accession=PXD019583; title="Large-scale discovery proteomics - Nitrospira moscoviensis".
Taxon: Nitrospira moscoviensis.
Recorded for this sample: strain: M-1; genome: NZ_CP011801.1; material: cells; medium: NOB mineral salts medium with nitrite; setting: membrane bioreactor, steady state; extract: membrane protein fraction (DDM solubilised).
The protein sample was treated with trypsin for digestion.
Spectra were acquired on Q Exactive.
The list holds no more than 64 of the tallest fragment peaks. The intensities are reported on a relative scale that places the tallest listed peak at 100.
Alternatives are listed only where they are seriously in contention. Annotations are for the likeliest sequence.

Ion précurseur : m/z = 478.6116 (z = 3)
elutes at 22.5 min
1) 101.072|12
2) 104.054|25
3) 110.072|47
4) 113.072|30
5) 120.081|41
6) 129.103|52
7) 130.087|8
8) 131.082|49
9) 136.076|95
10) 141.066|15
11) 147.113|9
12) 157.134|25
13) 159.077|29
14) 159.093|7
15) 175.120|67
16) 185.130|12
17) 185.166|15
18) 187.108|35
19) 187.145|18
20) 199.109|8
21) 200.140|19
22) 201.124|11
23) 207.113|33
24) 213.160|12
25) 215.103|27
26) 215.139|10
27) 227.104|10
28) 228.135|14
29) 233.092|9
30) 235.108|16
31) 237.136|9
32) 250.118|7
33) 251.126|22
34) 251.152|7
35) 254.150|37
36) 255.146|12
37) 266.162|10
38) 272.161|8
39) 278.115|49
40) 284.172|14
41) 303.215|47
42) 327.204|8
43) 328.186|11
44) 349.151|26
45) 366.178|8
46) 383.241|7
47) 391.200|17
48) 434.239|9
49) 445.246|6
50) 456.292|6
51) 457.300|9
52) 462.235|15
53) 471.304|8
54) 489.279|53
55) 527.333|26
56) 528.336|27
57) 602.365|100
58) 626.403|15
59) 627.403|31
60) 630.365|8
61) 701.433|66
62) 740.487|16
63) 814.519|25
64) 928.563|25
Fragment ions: a2 = 131.082; imm Y = 136.076; b2-18 = 141.066; int LA-28 = 157.134; b2 = 159.077; y1 = 175.120; int LA = 185.130; int LV-28 = 185.166; int TL-28 = 187.145; int NL-28 = 200.140; int AY-28 = 207.113; int LV = 213.160; int TL = 215.139; int NL = 228.135; int AY = 235.108; int YN-28 = 250.118; b3-18 = 254.150; b3 = 272.161; int YN = 278.115; y2 = 303.215; int NLV = 327.204; int AYN = 349.151; int YNL = 391.200; int LAYN = 462.235; y4 = 489.279; y5 = 602.365; y6 = 701.433; y7 = 814.519; y8 = 928.563
Leading candidate: GTLAYNLVLGEKR
Chance of being right: 0.99
Molecular formula: C64H108N18O19
Calculated monoisotopic mass: 1432.8038 Da
Error: +6.4 ppm
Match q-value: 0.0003
Residues whose order the peaks leave open: G1-T2, A4-Y5, G10-E11
Another precursor seems to contribute: DVIVAALPR [z=2] - b2 = 215.103; b3 = 328.186; y4 = 456.292; y5 = 527.333; y6 = 626.403